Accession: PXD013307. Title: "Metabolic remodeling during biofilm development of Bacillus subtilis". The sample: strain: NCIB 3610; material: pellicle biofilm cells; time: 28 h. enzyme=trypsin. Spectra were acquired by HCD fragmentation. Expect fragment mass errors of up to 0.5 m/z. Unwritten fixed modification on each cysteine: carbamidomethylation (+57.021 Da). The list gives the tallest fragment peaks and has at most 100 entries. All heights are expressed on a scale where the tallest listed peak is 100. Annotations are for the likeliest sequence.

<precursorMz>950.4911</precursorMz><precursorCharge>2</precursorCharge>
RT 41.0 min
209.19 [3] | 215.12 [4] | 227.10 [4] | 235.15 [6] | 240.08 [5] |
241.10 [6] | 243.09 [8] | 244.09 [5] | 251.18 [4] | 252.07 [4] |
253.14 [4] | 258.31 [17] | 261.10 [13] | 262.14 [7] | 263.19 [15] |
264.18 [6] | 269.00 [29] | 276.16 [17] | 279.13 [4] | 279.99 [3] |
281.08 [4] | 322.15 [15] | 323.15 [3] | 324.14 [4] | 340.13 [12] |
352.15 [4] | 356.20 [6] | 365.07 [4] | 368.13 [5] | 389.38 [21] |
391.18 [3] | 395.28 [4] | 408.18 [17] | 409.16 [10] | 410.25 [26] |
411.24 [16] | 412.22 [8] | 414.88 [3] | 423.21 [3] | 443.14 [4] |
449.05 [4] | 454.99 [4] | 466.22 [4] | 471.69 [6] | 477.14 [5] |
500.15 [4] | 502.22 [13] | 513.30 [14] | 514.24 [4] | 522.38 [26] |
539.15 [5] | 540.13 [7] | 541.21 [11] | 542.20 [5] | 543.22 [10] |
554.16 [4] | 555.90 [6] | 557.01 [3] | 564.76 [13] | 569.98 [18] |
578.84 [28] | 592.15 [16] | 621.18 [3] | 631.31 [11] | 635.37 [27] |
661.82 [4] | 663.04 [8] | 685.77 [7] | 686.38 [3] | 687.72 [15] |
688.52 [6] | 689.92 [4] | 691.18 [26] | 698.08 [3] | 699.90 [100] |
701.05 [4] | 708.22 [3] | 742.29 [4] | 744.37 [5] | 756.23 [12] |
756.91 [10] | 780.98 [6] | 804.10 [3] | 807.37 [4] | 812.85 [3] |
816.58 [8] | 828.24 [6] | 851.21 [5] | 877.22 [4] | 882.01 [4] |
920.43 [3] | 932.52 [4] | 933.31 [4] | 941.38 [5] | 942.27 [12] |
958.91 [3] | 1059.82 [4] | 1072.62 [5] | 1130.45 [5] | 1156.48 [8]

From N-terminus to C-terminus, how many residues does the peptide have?
Number of residues: 16.

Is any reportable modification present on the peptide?
Nope.

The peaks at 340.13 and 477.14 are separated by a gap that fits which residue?
Subtraction gives 137.01, which matches the residue mass of histidine (H) (137.06).

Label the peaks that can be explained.
241.10,a2
269.00,b2
276.16,y2
322.15,b3-18
340.13,b3
449.05,a4
477.14,b4
502.22,y4
522.38,b9^2
578.84,b10^2
592.15,b5
631.31,y5
635.37,b11^2
691.18,b6
699.90,b12^2
744.37,y6
816.58,y14^2
828.24,b7
942.27,b8
1072.62,y9
1156.48,b10

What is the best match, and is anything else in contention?
HMAHDVHNTLLEIIEK (99%)

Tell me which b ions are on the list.
b2, b3, b4, b5, b6, b7, b8, b9, b10, b11 and b12.